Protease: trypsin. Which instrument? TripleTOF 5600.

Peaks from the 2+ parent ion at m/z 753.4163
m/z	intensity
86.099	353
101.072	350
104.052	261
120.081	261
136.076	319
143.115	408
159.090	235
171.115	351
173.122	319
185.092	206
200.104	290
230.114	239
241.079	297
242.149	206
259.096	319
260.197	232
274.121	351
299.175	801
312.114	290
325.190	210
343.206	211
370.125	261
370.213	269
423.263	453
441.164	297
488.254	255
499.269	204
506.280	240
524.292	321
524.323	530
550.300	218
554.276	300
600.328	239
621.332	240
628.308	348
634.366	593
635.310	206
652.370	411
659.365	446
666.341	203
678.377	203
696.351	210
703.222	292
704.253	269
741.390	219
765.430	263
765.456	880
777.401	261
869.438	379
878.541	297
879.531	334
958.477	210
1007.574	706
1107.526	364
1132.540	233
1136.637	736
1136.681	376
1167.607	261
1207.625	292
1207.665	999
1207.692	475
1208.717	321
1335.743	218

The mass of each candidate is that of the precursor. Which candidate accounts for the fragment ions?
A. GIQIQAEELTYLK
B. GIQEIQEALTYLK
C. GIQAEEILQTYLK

C.

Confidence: 99%
Peak annotations:
y(2)	260.197
y(3)	423.263
y(5)	652.370
y(6)	765.456
y(7)	878.541
y(8)	1007.574
y(9)	1136.637
y(10)	1207.665
y(11)	1335.743
b(2)	171.115
b(3)	299.175
b(4)	370.213
b(6)	628.308
b(7)	741.390
y(5)-H2O	634.366
y(11)-H2O(2+)	659.365
immonium L/I	86.099
immonium Q	101.072
immonium Y	136.076